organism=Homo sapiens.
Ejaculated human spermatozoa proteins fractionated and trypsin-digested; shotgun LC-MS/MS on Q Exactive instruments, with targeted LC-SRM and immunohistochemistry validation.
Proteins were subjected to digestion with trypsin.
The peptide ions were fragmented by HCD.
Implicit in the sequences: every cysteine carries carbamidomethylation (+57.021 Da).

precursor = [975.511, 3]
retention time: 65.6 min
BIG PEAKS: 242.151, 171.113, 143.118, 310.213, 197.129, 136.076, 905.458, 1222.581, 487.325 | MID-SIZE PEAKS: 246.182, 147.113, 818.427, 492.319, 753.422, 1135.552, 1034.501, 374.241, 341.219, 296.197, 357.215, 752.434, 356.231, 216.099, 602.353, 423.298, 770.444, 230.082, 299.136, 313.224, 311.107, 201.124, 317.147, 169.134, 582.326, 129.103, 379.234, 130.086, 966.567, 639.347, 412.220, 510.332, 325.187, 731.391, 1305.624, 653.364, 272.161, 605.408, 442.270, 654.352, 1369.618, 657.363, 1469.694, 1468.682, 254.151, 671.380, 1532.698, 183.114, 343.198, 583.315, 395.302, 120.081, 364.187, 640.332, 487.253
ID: AVAVTNTLPVLLSLYM(ox)STESSEDLQVK (very strong, 99%)
Chemical formula: C128H214N30O45S
Calculated monoisotopic mass: 2923.5100 Da
Share of listed intensity explained: 84%
Bonds covered: 19 of 26
Labelled peaks: 129.103 [y1-H2O]; 130.086 [y1-NH3]; 136.076 [Imm-Y]; 143.118 [a2]; 147.113 [y1]; 169.134 [int. PV-CO]; 171.113 [b2]; 183.114 [int. VT-H2O]; 197.129 [int. PV]; 201.124 [int. VT]; 216.099 [int. TN]; 242.151 [b3]; 246.182 [y2]; 254.151 [int. AVT-H2O]; 272.161 [int. AVT]; 299.136 [int. TNT-H2O]; 310.213 [int. LPV]; 311.107 [int. YM(ox)]; 313.224 [a4]; 317.147 [int. TNT]; 341.219 [b4]; 356.231 [y3-H2O]; 357.215 [y3-NH3]; 364.187 [int. SLY]; 374.241 [y3]; 423.298 [int. LPVL]; 442.270 [b5]; 487.325 [y4]; 510.332 [int. PVLLS]; 602.353 [y5]; 639.347 [b7-H2O]; 640.332 [b7-NH3]; 657.363 [b7]; 731.391 [y6]; 752.434 [b8-H2O]; 753.422 [b8-NH3]; 770.444 [b8]; 818.427 [y7]; 905.458 [y8]; 966.567 [b10]; 1034.501 [y9]; 1135.552 [y10]; 1222.581 [y11]; 1305.624 [y12-CH4SO]; 1369.618 [y12]; 1468.682 [y13-CH4SO]; 1469.694 [y13-CH4SO isotope]